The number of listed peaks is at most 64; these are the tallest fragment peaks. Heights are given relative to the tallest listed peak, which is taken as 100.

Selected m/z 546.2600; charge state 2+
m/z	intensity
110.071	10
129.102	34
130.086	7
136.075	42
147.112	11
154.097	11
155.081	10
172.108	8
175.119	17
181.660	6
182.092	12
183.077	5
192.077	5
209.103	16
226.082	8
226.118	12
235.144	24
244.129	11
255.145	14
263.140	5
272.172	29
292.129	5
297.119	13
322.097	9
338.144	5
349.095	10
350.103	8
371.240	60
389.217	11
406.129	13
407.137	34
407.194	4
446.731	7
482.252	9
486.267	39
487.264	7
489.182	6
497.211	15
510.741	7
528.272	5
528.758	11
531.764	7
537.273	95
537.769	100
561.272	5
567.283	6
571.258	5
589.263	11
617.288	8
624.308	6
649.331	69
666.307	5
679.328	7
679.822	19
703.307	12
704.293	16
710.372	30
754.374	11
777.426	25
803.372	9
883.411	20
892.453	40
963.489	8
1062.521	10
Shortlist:
* AHESYLSER: confident
Formula: C46H70N14O17; Calculated monoisotopic mass: 1090.5043 Da; Error: +1.0 ppm; Bond coverage: 4 of 8; Organism: Mycobacterium tuberculosis; Measured neutral mass: 1090.505 Da; Order taken from the database: S4-E8
Fragment assignments: Imm-H 110.071 | Imm-Y 136.075 | y_1 175.119 | b_2 209.103 | y_4-17^2+ 244.129 | b_3 338.144 | y_4-18 486.267 | y_8^2+ 510.741 | y_5-18 649.331 | y_6 754.374 | y_7 883.411

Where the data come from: Sample: Mycobacterium tuberculosis H37Rv. Cultures induced with anhydrotetracycline 36 h, labelled with azidohomoalanine 12 h; newly synthesized proteins captured on alkyne click-chemistry resin, on-column trypsin digestion; label-free LC-MS/MS on Orbitrap Eclipse. The protein sample was treated with trypsin for digestion. The mass spectrometer used for acquisition was Orbitrap Eclipse.